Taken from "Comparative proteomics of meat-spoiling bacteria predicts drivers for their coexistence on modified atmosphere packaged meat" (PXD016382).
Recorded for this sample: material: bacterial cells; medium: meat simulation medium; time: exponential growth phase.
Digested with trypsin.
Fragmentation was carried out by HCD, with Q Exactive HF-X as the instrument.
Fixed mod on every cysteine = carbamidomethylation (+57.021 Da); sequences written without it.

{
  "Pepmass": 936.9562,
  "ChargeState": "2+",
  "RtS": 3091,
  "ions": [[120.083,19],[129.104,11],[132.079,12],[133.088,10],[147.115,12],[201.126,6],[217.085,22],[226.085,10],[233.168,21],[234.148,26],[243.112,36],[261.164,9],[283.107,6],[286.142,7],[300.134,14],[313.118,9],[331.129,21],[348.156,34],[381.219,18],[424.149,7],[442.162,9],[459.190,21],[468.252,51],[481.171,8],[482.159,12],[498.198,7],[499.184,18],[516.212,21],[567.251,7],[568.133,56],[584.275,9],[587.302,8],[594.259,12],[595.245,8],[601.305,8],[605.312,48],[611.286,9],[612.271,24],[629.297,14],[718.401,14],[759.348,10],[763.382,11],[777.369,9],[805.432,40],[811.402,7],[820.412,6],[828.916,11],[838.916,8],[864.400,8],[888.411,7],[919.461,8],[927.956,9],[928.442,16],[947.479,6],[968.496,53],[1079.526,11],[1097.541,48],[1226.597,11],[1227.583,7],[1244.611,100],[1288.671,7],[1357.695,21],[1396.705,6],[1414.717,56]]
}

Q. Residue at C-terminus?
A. Lysine (K).

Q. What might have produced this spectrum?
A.
1) TDNQGLFEYSLHSFSK - 99%

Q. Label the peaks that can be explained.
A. 120.083 = F immonium, 129.104 = y_1-18, 147.115 = y_1, 201.126 = int SL, 217.085 = b_2, 233.168 = int LF-28, 234.148 = y_2, 243.112 = int NQ, 261.164 = int LF, 300.134 = int NQG, 313.118 = b_3-18, 331.129 = b_3, 381.219 = y_3, 442.162 = b_4-17, 459.190 = b_4, 468.252 = y_4, 498.198 = b_5-18, 499.184 = b_5-17, 516.212 = b_5, 587.302 = y_5-18, 601.305 = a_6, 605.312 = y_5, 611.286 = b_6-18, 612.271 = b_6-17, 629.297 = b_6, 718.401 = y_6, 759.348 = b_7-17, 763.382 = y_13-17^2, 805.432 = y_7, 828.916 = y_14^2, 927.956 = parent-18^2, 928.442 = parent-17^2, 968.496 = y_8, 1079.526 = y_9-18, 1097.541 = y_9, 1226.597 = y_10-18, 1227.583 = y_10-17, 1244.611 = y_10, 1357.695 = y_11, 1396.705 = y_12-18, 1414.717 = y_12

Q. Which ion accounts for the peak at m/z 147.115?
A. m/z 147.115, ion y_1, the last residue (K), charge 1+.